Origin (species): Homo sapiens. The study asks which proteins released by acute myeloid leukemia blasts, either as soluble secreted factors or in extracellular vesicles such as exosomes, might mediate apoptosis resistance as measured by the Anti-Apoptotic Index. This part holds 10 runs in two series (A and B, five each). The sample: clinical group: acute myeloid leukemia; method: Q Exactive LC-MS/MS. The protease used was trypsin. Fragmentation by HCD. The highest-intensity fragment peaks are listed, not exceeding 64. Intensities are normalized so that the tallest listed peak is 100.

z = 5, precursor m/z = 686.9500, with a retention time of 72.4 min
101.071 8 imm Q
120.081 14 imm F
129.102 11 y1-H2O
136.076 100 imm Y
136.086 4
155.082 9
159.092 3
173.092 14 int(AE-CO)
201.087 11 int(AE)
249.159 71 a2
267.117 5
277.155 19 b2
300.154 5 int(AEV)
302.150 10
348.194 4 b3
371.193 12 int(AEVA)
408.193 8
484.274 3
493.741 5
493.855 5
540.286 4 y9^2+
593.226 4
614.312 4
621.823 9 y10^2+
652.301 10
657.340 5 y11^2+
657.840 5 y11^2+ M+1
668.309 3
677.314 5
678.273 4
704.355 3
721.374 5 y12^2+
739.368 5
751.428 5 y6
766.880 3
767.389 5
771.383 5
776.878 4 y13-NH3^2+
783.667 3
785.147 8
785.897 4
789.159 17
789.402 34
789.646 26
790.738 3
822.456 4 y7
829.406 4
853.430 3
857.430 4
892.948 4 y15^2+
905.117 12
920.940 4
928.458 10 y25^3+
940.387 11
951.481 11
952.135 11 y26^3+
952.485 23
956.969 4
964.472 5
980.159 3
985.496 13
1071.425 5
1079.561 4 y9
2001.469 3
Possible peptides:
- YLAEVAAGDDKKGIVDQSQQAYQEAFEISKK via the M+1 peak	leaning
- YLAEVAAGDDKKGIVDQSQ(deam)QAYQEAFEISKK	doubtful
The 1 Da shift has two readings: isotope or deamidation.
Source protein: 14-3-3 protein zeta/delta (YWHAZ, P63104)
Residues: 128-158
Organism: Homo sapiens